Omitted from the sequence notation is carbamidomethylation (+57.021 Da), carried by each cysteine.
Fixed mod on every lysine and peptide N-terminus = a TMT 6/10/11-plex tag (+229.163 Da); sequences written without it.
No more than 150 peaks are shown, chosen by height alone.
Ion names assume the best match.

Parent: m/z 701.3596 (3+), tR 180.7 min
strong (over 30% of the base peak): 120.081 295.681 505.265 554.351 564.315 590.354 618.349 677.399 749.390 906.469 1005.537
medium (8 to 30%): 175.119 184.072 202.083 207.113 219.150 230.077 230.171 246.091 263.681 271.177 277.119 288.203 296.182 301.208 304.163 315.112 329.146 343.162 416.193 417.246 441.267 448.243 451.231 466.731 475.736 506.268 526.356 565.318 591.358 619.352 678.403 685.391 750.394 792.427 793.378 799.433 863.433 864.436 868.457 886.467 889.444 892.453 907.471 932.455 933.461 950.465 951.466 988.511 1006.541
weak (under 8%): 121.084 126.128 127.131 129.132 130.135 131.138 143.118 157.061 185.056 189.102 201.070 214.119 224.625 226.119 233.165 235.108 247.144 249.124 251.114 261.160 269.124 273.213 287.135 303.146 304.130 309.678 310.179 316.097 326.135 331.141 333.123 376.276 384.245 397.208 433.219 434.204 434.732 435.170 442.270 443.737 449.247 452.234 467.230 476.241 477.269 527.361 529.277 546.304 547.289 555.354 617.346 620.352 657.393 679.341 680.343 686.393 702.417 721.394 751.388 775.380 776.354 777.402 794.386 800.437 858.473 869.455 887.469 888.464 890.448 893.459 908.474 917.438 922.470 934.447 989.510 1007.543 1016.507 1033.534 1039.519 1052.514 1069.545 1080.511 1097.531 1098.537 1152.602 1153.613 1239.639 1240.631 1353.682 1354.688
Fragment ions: F immonium (120.081) | F immonium iso1 (121.084) | reporter ion (126.128) | reporter ion (127.131) | reporter ion (129.132) | reporter ion (130.135) | reporter ion (131.138) | NS-H2O internal (184.072) | NS internal (202.083) | SF-CO internal (207.113) | VN internal (214.119) | FV-CO internal (219.150) | ND internal (230.077) | cleaved tag (230.171) | IF-CO internal (233.165) | SF internal (235.108) | MN internal (246.091) | FV internal (247.144) | FE-CO internal (249.124) | IF internal (261.160) | y2-NH3 (271.177) | a1 (273.213) | FE internal (277.119) | y2 (288.203) | b1 (301.208) | MNS-H2O internal (315.112) | VND internal (329.146) | MNS internal (333.123) | NDI internal (343.162) | b2-CH4SO (384.245) | y3 (417.246) | FER internal (433.219) | b3-CH4SO (441.267) | b3-CH4SO iso1 (442.270) | b2 (448.243) | b2 iso1 (449.247) | a3 (477.269) | b3 (505.265) | b3 iso1 (506.268) | y4-H2O (546.304) | y4-NH3 (547.289) | b4-CH4SO (554.351) | b4-CH4SO iso1 (555.354) | y4 (564.315) | y4 iso1 (565.318) | a4 (590.354) | a4 iso1 (591.358) | b4 (618.349) | b4 iso1 (619.352) | b4 iso2 (620.352) | y5 (677.399) | y5 iso1 (678.403) | b5-CH4SO (685.391) | b5-CH4SO iso1 (686.393) | a5 (721.394) | b5 (749.390) | b5 iso1 (750.394) | y6 (792.427) | b6-CH4SO (799.433) | b6-CH4SO iso1 (800.437) | b6 (863.433) | b6 iso1 (864.436) | b7-CH4SO (886.467) | b7-CH4SO iso1 (887.469) | y7-NH3 (889.444) | y7-NH3 iso1 (890.448) | y7 (906.469) | y7 iso1 (907.471) | y7 iso2 (908.474) | a7 (922.470) | b7-H2O (932.455) | b7-H2O iso1 (933.461) | b7 (950.465) | b7 iso1 (951.466) | y8-NH3 (988.511) | y8-NH3 iso1 (989.510) | y8 (1005.537) | y8 iso1 (1006.541) | y8 iso2 (1007.543) | b8-CH4SO (1033.534) | a8 (1069.545) | b8-NH3 (1080.511) | b8 (1097.531) | b8 iso1 (1098.537) | y9 (1152.602) | y9 iso1 (1153.613) | y10 (1239.639) | y11 (1353.682) | y11 iso1 (1354.688)
Candidate: AM(ox)GIMNSFVNDIFERI (very high, 99%)
Mods: oxidation on M2 | Elemental formula: C90[13C]4H149N22[15N]O27S2 | Theoretical neutral mass: 2101.0539 Da | Precursor error: +1.4 ppm | Cleavage: one end was not made by the enzyme | Order taken from the database: R15-I16

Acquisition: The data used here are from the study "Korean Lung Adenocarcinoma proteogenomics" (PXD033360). The origin of the sample is Homo sapiens. Sample details: material: lung tissue; clinical group: never-smoker lung adenocarcinoma without EGFR or ALK alteration; extract: tryptic peptides, high-pH reversed-phase fraction, global proteome; fraction: 21. Protease for the digest: trypsin. Instrument used: Q Exactive. Fragmentation used: HCD.